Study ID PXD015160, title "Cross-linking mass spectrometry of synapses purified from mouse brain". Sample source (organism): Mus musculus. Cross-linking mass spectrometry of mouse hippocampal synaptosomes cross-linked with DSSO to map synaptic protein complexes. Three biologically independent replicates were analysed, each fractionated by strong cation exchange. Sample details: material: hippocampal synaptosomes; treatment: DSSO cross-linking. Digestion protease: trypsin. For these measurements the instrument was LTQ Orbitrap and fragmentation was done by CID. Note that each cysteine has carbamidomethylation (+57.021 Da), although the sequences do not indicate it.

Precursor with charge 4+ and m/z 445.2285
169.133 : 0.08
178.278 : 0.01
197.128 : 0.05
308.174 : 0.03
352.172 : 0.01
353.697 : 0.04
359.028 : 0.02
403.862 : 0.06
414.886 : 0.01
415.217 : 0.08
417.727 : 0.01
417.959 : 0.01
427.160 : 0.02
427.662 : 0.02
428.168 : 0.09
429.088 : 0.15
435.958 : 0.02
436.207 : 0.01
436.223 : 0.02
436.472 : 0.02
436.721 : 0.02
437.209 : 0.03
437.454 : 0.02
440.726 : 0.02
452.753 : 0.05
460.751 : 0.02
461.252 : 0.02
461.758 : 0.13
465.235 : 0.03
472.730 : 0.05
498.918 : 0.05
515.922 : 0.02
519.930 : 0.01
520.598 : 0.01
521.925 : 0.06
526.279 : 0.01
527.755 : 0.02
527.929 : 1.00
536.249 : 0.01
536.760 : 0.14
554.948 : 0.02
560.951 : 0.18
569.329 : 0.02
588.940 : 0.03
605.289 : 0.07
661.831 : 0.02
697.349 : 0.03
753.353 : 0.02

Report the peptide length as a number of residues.
16 residues in total.

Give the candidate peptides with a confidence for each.
PVSTALHQDGSQERPR (0.99)

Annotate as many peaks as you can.
a2 169.133
b2 197.128
b7(2+) 353.697
y10(3+) 403.862
y7(2+) 415.217
b8(2+) 417.727
parent-H2O(4+) 440.726
y12(3+) 465.235
y8(2+) 472.730
y13(3+) 498.918
y9-H2O(2+) 527.755
y14(3+) 527.929
y9(2+) 536.760
y15(3+) 560.951
b6 569.329
y10(2+) 605.289
y11(2+) 661.831
y12(2+) 697.349

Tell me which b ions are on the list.
b2, b6, b7 and b8.

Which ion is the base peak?
m/z: 527.929 | Ion: y14(3+) | Description: the last 14 residues (STALHQDGSQERPR), charge 3+

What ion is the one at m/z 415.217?
m/z 415.217 is y7(2+): the last 7 residues (GSQERPR), charge 2+.